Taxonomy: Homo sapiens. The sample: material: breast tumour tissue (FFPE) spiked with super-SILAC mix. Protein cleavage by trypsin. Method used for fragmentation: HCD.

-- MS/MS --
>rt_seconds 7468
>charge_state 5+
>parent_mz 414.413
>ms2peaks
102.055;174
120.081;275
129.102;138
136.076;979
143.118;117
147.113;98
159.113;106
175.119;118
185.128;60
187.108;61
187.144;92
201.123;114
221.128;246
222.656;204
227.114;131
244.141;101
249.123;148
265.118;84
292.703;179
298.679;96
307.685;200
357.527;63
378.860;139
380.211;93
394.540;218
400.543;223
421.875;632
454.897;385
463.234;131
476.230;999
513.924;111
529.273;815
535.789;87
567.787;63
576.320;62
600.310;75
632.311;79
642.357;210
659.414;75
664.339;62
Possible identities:
* SRLGDLYEEEM(ox)RELRR (highly likely)
Mods: oxidation on M11 | Chemical formula: C85H142N28O30S | Intensity explained: 60% | Bonds covered: 7 of 15 | Taxon: Homo sapiens
Ions assigned:
102.055  immonium E
136.076  immonium Y
175.119  y(1)
222.656  y(3) 2+
227.114  b(2)-NH3
244.141  b(2)
378.860  y(8) 3+
421.875  y(9) 3+
476.230  y(10) 3+
513.924  y(11) 3+
529.273  b(5)
535.789  y(8)-CH4SO 2+
567.787  y(8) 2+
600.310  y(9)-CH4SO 2+
632.311  y(9) 2+
642.357  b(6)